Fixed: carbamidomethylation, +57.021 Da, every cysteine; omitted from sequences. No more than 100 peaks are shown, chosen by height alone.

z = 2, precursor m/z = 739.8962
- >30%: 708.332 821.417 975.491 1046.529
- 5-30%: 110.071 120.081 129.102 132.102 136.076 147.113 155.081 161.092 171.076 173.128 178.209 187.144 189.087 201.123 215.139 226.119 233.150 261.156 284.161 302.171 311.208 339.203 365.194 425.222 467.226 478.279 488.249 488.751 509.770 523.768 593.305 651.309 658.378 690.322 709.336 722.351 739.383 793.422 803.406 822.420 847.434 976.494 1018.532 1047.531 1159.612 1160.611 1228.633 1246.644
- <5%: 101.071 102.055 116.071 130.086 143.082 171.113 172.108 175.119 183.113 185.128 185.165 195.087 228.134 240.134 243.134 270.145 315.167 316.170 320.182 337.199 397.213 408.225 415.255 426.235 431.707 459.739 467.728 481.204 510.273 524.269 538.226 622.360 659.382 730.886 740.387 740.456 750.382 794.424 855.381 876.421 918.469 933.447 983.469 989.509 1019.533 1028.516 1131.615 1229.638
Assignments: nothing assigned
Matches: unassigned

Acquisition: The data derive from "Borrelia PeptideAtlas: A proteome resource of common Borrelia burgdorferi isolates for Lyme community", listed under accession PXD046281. Origin (species): Borreliella burgdorferi. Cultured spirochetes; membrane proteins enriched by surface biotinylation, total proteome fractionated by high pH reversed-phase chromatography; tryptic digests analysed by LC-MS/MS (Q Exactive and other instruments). The sample: run type: fraction series; strain: B31-5A4; extract: total proteome, high pH reversed-phase fractionation; fraction: fraction 2.